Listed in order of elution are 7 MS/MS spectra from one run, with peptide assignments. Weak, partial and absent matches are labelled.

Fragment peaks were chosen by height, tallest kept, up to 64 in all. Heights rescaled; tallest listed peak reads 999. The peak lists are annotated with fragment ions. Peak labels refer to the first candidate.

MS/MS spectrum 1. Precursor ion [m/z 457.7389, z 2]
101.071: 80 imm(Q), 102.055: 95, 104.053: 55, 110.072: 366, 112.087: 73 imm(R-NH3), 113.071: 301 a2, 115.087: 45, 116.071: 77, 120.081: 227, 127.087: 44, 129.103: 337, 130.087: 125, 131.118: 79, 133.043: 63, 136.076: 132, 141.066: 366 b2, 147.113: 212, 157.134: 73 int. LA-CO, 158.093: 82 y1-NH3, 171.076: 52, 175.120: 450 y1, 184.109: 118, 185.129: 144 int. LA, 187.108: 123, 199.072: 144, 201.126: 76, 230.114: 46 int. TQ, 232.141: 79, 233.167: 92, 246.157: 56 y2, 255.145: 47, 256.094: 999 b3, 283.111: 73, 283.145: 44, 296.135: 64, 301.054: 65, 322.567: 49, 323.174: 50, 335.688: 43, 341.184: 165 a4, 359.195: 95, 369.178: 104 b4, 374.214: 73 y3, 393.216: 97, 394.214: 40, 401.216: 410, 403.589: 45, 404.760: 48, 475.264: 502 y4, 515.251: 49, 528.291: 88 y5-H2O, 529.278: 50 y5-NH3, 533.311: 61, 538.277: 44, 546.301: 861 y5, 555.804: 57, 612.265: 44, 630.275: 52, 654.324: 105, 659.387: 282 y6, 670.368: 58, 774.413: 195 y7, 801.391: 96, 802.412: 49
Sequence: [+26.0157]-GGDLATQAR - 0.85 or none of these - 0.15

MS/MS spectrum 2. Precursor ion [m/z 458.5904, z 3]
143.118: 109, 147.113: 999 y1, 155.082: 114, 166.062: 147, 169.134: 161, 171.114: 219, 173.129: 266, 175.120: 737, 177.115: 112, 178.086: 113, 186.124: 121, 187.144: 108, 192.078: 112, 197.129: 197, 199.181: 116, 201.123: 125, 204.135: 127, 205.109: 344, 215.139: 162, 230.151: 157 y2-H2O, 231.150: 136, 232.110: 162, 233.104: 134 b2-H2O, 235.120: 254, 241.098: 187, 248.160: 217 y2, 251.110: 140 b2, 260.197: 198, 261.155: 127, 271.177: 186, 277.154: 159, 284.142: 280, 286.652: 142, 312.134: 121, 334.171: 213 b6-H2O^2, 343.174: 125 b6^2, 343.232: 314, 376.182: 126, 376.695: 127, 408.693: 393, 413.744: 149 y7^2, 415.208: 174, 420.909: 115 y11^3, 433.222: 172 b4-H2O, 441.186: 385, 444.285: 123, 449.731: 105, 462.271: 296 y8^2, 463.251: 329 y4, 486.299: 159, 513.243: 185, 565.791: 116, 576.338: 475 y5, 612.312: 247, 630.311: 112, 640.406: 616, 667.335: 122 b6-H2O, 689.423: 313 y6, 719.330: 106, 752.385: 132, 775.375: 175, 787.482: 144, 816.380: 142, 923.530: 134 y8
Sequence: [+42.0106]-AHTVPHIISQTK - 0.75 or none of these - 0.25

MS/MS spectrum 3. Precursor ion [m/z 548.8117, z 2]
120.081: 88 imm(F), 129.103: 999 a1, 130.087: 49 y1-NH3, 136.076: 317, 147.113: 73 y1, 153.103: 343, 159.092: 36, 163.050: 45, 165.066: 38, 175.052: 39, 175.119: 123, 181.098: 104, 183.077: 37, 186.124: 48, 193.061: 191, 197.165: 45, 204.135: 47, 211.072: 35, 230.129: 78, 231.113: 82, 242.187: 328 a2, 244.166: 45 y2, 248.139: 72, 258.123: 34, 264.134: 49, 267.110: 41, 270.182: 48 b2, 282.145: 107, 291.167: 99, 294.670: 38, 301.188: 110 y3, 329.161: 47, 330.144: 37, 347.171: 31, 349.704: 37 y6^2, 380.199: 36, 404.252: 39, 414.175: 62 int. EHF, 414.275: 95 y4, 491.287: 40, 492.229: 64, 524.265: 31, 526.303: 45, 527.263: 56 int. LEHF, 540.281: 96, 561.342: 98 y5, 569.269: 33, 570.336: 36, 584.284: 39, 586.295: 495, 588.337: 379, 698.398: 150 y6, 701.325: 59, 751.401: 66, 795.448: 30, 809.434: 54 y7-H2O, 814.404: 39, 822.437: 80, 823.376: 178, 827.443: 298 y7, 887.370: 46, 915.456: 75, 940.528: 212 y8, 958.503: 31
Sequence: [+57.0215]-VLEHFLGPK - 0.85 or none of these - 0.15

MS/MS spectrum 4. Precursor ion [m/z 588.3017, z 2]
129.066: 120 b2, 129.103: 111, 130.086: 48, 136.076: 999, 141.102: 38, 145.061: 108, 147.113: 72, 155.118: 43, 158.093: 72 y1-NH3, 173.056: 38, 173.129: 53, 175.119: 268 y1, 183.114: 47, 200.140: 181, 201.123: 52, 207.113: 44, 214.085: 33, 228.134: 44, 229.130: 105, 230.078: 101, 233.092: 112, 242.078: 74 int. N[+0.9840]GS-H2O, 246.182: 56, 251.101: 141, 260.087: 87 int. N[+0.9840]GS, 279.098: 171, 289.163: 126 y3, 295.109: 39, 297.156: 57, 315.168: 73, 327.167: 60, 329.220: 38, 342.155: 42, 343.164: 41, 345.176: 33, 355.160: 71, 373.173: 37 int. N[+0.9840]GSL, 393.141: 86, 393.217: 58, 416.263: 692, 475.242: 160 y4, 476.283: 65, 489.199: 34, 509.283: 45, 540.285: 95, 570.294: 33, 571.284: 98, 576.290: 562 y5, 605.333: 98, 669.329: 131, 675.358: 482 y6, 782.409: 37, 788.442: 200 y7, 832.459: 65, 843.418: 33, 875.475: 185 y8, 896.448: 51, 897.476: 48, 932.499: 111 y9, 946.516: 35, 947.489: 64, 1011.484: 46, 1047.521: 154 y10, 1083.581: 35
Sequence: GAN[+0.9840]GSLVTWGGR - 0.80 or GANGSLVTWGGR isolated at M+1 - 0.10

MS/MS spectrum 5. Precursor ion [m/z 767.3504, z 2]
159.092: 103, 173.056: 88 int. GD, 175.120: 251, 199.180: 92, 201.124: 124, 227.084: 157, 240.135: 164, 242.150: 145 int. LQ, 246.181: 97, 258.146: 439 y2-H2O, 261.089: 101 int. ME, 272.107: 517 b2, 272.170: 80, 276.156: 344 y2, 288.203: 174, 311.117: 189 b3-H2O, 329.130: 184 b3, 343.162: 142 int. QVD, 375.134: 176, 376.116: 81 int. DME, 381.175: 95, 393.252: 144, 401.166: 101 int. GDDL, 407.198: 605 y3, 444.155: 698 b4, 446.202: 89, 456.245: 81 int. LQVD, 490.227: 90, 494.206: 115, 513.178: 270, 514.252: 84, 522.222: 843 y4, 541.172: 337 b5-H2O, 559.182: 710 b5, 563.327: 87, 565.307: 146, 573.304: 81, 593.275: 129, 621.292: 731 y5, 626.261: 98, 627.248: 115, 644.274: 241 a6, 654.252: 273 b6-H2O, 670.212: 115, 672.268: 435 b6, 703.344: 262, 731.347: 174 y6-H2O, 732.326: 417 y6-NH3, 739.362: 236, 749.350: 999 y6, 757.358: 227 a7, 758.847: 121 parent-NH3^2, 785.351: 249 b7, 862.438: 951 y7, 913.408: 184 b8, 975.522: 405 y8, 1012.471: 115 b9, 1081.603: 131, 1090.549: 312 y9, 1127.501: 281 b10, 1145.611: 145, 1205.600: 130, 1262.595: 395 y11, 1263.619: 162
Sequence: C[+39.9949]KGDDLLQVDMEK - 0.75 or none of these - 0.25

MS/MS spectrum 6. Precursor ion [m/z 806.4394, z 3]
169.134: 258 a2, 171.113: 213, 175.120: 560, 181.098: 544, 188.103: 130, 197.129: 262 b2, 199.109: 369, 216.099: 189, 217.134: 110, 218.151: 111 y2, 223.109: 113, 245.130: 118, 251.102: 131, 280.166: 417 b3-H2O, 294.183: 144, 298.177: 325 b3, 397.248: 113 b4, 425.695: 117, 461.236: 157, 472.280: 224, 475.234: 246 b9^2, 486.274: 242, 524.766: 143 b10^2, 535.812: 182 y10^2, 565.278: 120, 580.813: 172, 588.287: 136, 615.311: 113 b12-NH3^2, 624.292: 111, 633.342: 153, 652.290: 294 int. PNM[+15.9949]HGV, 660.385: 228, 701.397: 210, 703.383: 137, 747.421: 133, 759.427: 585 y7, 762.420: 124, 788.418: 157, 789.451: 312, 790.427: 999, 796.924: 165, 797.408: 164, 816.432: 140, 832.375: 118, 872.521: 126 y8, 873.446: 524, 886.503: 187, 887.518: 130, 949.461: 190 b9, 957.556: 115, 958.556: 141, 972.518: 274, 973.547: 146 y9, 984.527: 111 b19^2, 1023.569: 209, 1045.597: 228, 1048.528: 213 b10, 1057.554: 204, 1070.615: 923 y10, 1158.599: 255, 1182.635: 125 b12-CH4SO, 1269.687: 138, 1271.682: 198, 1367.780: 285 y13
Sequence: VPTVPNM[+15.9949]HGVPTVPTLPTITEAK isolated at M+2 - 0.85 or VPTVPNMH[+15.9949]GVPTVPTLPTITEAK isolated at M+2 - 0.05

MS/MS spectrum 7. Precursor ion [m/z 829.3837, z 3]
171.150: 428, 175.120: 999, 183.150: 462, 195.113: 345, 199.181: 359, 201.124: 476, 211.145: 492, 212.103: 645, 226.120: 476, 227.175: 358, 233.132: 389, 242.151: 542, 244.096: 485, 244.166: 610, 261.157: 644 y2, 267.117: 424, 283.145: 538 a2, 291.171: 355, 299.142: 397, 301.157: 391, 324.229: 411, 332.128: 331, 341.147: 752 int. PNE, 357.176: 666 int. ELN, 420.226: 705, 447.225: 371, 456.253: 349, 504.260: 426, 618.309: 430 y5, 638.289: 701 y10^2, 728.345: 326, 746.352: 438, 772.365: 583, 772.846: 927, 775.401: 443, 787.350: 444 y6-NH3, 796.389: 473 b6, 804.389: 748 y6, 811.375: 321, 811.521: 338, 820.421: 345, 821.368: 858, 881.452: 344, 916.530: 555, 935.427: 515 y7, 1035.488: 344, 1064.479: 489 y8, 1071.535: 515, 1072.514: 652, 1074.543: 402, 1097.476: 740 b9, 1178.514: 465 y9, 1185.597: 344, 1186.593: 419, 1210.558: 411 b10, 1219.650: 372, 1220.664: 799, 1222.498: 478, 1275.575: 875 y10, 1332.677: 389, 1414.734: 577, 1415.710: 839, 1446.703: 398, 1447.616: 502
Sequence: YFKEEVGEDLPNEMWDELNK isolated at M+1 - 0.90

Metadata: Sample organism: Bombyx mori. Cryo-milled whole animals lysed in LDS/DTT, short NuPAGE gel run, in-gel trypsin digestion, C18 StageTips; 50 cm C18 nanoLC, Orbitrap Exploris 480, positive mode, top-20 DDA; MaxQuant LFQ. Sample conditions: material: whole animal; time: pupa, day 3 post-pupation; stage: pupa. Digestion protease: trypsin. Instrument and fragmentation method: Orbitrap Exploris 480, HCD.